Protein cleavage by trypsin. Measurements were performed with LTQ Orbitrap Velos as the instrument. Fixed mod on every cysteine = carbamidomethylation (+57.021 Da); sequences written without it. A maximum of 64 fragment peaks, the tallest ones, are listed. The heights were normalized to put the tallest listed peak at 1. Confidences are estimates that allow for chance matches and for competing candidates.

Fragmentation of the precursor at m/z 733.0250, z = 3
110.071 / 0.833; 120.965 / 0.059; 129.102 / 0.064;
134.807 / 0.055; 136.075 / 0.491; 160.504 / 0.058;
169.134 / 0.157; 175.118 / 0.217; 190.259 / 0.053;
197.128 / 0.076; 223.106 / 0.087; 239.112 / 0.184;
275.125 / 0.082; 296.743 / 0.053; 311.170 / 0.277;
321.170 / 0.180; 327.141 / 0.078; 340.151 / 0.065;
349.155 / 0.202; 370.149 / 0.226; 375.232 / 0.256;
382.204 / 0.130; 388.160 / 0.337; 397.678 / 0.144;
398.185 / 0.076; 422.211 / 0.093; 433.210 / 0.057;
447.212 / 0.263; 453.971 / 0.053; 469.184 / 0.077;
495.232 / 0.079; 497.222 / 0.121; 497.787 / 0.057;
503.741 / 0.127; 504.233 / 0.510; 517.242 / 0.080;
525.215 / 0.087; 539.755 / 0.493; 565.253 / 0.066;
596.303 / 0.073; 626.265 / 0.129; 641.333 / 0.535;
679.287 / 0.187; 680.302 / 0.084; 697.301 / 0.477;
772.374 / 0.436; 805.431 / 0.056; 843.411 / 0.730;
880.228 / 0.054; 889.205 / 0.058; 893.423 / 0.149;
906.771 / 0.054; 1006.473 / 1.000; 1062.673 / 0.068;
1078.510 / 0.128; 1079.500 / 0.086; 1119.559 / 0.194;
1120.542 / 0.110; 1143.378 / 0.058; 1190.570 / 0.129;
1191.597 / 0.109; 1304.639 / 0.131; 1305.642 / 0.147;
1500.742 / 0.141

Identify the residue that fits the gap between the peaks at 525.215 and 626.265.
The gap amounts to 101.050; the matching residue is threonine (T) at residue mass 101.048.

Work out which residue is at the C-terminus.
Arginine, written R.

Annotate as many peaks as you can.
110.071 [Imm-H], 136.075 [Imm-Y], 169.134 [internal PV-CO], 175.118 [y1], 197.128 [internal PV], 223.106 [a2], 239.112 [internal HT], 275.125 [internal HH], 311.170 [internal PVN], 321.170 [y5++], 340.151 [b6-H2O++], 349.155 [b6++], 370.149 [b3-H2O], 375.232 [y3], 382.204 [internal APVN], 388.160 [b3], 397.678 [b7++], 422.211 [y7++], 447.212 [b8++], 469.184 [internal AMHE], 495.232 [b9-H2O++], 497.222 [a4], 503.741 [y8++], 504.233 [b9++], 525.215 [b4], 539.755 [b10++], 596.303 [b11++], 626.265 [b5], 641.333 [y5], 679.287 [b6-H2O], 697.301 [b6], 772.374 [y6], 843.411 [y7], 893.423 [b8], 1006.473 [y8], 1078.510 [b10], 1119.559 [y9], 1191.597 [b11], 1304.639 [y11], 1305.642 [y11 isotope], 1500.742 [y13]

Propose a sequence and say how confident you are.
SYHHTAPVNALYAMHESLR
Assignment confidence: 99%

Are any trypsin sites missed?
It has none.

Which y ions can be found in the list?
y1, y3, y5, y6, y7, y8, y9, y11 and y13.

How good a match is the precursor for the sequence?
Theoretical m/z = 733.0251, thus error = -0.1 ppm.

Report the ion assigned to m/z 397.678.
m/z 397.678 corresponds to b7++, i.e. the first 7 residues (SYHHTAP), charge 2+.